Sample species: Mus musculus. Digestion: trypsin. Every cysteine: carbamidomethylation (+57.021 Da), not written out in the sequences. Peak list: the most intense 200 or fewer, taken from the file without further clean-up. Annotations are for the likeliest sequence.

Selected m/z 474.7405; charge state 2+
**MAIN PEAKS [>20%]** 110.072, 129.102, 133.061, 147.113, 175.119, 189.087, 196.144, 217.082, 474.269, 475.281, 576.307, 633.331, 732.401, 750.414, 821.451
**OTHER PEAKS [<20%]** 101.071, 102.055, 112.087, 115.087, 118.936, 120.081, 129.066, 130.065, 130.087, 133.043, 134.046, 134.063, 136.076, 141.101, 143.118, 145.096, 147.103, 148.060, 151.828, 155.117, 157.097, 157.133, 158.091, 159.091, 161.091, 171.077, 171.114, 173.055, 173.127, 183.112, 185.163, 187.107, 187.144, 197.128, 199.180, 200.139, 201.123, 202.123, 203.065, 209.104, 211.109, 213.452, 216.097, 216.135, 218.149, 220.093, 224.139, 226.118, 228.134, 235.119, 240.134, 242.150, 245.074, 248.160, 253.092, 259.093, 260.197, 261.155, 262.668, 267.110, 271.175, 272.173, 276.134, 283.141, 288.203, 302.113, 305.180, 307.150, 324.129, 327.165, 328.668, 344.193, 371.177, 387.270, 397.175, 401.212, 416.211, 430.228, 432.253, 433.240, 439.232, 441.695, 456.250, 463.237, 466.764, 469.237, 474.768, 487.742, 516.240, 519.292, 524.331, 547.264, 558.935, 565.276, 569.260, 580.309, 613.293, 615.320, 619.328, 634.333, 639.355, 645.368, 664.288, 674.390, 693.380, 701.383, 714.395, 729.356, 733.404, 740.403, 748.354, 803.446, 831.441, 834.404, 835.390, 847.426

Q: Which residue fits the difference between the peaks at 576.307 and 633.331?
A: Peak-to-peak difference 57.024; matches glycine (G), residue mass 57.021.

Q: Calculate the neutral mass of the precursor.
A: The m/z less the proton mass (1.00728), all multiplied by 2, is 947.466 Da.

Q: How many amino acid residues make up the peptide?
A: It has 10 residues.

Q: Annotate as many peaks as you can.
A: y1 (175.119), y4 (432.253), y5 (519.292), y6 (576.307), y7 (633.331), y8 (732.401), y9 (847.426), b2 (217.082), y1-NH3 (158.091), y7-H2O (615.320), y8-H2O (714.395), a2 (189.087), imm R-NH3 (112.087), y7 isotope (634.333), y8 isotope (733.404)

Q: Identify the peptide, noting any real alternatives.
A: TDVGGSGLSR, 0.98
Looks chimeric with: KAGIFQSAK, charge 2, m/z 475.28; its peaks: y1 (147.113), b2 (200.139), y2 (218.149), y3 (305.180), y4 (433.240), y5 (580.309), b6 (645.368), y7 (750.414), b8 (803.446), y8 (821.451)